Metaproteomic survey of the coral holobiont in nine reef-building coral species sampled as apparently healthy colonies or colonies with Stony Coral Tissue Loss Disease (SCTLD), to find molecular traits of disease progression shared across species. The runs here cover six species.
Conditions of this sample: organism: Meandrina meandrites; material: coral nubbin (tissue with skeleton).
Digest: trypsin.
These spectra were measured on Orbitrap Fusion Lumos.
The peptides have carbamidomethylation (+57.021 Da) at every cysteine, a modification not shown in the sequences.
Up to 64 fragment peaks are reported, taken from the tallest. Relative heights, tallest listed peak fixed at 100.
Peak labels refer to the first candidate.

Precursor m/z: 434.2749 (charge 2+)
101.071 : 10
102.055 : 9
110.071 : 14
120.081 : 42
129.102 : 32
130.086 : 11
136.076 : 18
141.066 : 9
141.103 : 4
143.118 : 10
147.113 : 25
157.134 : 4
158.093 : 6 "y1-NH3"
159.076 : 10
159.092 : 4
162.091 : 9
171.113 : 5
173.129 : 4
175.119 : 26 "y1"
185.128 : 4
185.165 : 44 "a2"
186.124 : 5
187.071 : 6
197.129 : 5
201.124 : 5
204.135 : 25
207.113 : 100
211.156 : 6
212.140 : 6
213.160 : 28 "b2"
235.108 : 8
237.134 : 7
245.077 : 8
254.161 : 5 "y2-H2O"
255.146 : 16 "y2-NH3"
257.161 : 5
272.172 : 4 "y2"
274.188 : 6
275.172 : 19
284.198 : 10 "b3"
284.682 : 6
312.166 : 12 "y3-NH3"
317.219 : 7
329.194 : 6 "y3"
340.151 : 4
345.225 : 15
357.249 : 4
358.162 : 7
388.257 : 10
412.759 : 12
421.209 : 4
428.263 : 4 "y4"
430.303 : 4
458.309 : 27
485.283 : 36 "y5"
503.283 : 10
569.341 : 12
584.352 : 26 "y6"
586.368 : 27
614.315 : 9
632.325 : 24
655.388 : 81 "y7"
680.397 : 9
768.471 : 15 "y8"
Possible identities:
#1 VLAVGVGPR (99%)
Formula: C39H70N12O10 | Theoretical neutral mass: 866.5338 Da | Explained intensity: 34% | Cleavages seen: 8 of 8 | Observed mass: 866.535 Da | Order taken from the database: none